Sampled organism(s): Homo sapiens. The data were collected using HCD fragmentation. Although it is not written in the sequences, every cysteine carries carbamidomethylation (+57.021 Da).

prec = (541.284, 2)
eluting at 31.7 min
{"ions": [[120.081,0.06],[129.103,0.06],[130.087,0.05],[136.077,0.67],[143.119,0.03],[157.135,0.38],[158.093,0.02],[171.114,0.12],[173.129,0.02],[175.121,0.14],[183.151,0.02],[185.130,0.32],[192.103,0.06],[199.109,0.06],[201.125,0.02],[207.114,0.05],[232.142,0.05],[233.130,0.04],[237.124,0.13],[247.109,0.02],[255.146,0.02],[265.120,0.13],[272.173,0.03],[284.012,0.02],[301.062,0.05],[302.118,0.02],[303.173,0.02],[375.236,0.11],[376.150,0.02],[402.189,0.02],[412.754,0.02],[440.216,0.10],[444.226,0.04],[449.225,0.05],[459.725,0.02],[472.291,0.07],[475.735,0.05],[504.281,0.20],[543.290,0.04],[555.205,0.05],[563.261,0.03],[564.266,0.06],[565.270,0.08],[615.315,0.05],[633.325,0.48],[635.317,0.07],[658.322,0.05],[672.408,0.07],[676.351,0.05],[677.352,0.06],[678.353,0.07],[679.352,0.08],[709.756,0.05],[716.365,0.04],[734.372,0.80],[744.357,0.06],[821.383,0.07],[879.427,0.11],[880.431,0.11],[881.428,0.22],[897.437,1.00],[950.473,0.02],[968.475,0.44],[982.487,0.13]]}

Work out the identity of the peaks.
{"y1": 175.121, "y3": 375.236, "y4": 504.281, "y5": 633.325, "y6": 734.372, "y7": 897.437, "y7++": 449.225, "y8": 968.475, "b2": 185.130, "y1-NH3": 158.093, "y5-H2O": 615.315, "y6-H2O": 716.365, "y7-H2O": 879.427, "y7-H2O++": 440.216, "y8-H2O": 950.473, "y8-H2O++": 475.735, "a2": 157.135, "int SL-CO": 173.129, "int SL": 201.125, "int YT-CO": 237.124, "int YT-H2O": 247.109, "int YT": 265.120, "imm(Y)": 136.077, "y7-H2O 13C": 880.431}

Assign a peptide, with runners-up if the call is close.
{"LAYTEESLR": "99%"}

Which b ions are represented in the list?
b2.

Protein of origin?
Kinesin-like protein KIF3A (KIF3A, Q9Y496), residues 653 to 661.